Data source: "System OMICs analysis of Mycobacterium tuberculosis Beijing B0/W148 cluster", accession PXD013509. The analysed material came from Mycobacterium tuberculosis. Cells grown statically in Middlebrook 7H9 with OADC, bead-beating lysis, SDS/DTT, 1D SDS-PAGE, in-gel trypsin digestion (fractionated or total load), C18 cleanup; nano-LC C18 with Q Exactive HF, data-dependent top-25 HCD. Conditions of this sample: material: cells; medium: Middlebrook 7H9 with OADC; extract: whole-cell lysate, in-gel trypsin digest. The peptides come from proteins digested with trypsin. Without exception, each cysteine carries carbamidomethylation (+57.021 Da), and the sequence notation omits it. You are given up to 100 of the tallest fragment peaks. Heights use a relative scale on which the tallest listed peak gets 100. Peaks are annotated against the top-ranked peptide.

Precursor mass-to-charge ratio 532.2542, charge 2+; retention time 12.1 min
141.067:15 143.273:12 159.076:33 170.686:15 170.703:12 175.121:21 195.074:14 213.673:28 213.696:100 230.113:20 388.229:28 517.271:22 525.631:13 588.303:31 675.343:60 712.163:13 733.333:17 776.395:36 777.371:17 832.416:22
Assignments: y1 (175.121), y4 (388.229), y5 (517.271), y6 (588.303), y7 (675.343), y8 (776.395), b2 (159.076), b2-H2O (141.067)
Assignment: ASETSAEAAAR
Probability: 99%
Close rivals: nothing close
Modified residues: none | Chemical formula: C41H70N14O19 | Calculated mass: 1062.4942 Da | Explained intensity: 47% | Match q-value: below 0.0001 | Protein match: Uncharacterized PPE family protein PPE3 (PPE3, P9WI45) | Position in protein: 80-90 | Protein's organism: Mycobacterium tuberculosis